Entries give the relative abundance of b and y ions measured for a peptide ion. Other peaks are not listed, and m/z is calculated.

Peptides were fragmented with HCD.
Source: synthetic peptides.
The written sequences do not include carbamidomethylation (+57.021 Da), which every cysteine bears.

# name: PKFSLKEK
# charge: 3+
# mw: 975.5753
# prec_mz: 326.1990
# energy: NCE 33
         M/Z       Height   Annotation
     147.113           70           y1
     226.155           45           b2
     259.171            3         y4²⁺
     276.155           89           y2
     302.687            7         y5²⁺
     373.223           20           b3
     376.221            9         y6²⁺
     404.250           96           y3
     460.255           19           b4
     517.334           32           y4
     573.340            4           b5
     604.366          100           y5
     751.435           57           y6

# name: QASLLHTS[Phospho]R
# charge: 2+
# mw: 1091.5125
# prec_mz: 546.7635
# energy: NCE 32
         M/Z       Height   Annotation
     175.119           44           y1
     200.103           71           b2
     287.135           24           b3
     376.208            9         b7²⁺
     400.219           13           b4
     580.224           21           y4
     650.362           14           b6
     693.308           16           y5
     751.410          100           b7
     893.424           36           y7
     964.461           12           y8

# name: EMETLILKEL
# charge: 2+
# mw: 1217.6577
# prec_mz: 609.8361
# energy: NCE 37
         M/Z       Height   Annotation
     132.102           27           y1
     261.090           40           b2
     389.239          100           y3
     390.133            5           b3
     491.181            5           b4
     502.324           50           y4
     604.265            7           b5
     615.408           26           y5
     728.492           11           y6
     829.539           10           y7
     958.582            9           y8

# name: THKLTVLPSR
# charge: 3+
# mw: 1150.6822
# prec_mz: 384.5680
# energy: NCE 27
         M/Z       Height   Annotation
     175.119           10           y1
     180.106           11         y3²⁺
     236.648            3         y4²⁺
     239.114            8           b2
     262.151            5           y2
     291.174            1         b5²⁺
     340.708            3         b6²⁺
     359.204          100           y3
     367.209            3           b3
     397.250            2         b7²⁺
     457.295            2         y8²⁺
     472.288           20           y4
     480.293            5           b4
     525.825            2         y9²⁺
     571.356            5           y5
     581.341            4           b5
     672.404            2           y6
     680.409            8           b6

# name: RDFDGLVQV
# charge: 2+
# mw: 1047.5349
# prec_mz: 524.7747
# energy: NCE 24
         M/Z       Height   Annotation
     118.086            6           y1
     246.145           32           y2
     345.213            5           y3
     352.672            7         b6²⁺
     402.206           22         b7²⁺
     466.235            5         b8²⁺
     534.231            3           b4
     591.252            9           b5
     704.336           90           b6
     803.405          100           b7
     931.463           20           b8

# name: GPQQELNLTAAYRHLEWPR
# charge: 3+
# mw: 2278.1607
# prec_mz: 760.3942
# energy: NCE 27
         M/Z       Height   Annotation
     155.081           16           b2
     175.119            2           y1
     283.140           12           b3
     411.199            8           b4
     458.251            8           y3
     540.241            6           b5
     614.323            6         y9²⁺
     649.841            8        y10²⁺
     653.325            2           b6
     700.378           22           y5
     756.907           16        y12²⁺
     813.929           49        y13²⁺
     837.437            6           y6
     870.471           57        y14²⁺
     934.992           71        y15²⁺
     981.500            2           b9
     999.021          100        y16²⁺
    1063.051           35        y17²⁺